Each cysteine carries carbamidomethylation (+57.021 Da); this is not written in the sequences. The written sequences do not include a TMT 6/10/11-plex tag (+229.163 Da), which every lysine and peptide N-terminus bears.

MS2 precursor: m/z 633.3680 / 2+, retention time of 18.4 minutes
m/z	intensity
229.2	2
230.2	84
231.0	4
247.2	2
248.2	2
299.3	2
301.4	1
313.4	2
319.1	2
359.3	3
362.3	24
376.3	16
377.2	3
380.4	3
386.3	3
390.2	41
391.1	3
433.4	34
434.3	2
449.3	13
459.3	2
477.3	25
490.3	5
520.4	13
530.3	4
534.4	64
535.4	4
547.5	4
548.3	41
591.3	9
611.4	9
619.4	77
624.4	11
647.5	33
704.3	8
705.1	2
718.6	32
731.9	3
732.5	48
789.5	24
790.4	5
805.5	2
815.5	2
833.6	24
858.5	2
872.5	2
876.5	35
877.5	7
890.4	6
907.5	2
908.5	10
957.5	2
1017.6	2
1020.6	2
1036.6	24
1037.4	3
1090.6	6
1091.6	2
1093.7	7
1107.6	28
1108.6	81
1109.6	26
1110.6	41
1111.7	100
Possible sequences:
#1 CSAAITGK (confidence 99%)
Elemental formula: C48[13C]8H98N12[15N]2O16S; Mass error: -0.0 ppm; Matched intensity: 56%; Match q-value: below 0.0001; Taxon: Mus musculus
Fragment ions:
229.2	2	none
230.2	84	none
231.0	4	none
247.2	2	none
248.2	2	none
299.3	2	none
301.4	1	none
313.4	2	none
319.1	2	none
359.3	3	y1-NH3+
362.3	24	a1+
376.3	16	y1+
377.2	3	y1+ isotope
380.4	3	none
386.3	3	none
390.2	41	b1+
391.1	3	b1+ isotope
433.4	34	y2+
434.3	2	y2+ isotope
449.3	13	a2+
459.3	2	b2-H2O+
477.3	25	b2+
490.3	5	none
520.4	13	a3+
530.3	4	b3-H2O+
534.4	64	y3+
535.4	4	y3+ isotope
547.5	4	none
548.3	41	b3+
591.3	9	a4+
611.4	9	none
619.4	77	b4+
624.4	11	p-H2O++
647.5	33	y4+
704.3	8	none
705.1	2	none
718.6	32	y5+
731.9	3	none
732.5	48	b5+
789.5	24	y6+
790.4	5	y6+ isotope
805.5	2	none
815.5	2	b6-H2O+
833.6	24	b6+
858.5	2	y7-H2O+
872.5	2	b7-H2O+
876.5	35	y7+
877.5	7	y7+ isotope
890.4	6	b7+
907.5	2	none
908.5	10	none
957.5	2	none
1017.6	2	none
1020.6	2	none
1036.6	24	none
1037.4	3	none
1090.6	6	none
1091.6	2	none
1093.7	7	none
1107.6	28	none
1108.6	81	none
1109.6	26	none
1110.6	41	none
1111.7	100	none

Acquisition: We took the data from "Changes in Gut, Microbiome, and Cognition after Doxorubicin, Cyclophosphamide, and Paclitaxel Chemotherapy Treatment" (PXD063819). The analysed material came from Mus musculus. Mice were treated with chemotherapy (doxorubicin, cyclophosphamide and paclitaxel) to relate intestinal inflammation, gut microbiome changes and cognitive changes. Proteins were quantified in one TMT multiplex combining treated and control samples, split into basic-pH super-fractions. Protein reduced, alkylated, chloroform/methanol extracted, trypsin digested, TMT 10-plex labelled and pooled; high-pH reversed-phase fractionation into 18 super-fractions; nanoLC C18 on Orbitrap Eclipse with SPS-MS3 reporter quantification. Proteins were proteolysed with trypsin. For these measurements the instrument was Orbitrap Eclipse. Fragment masses are of low resolution, good to about 0.5 m/z.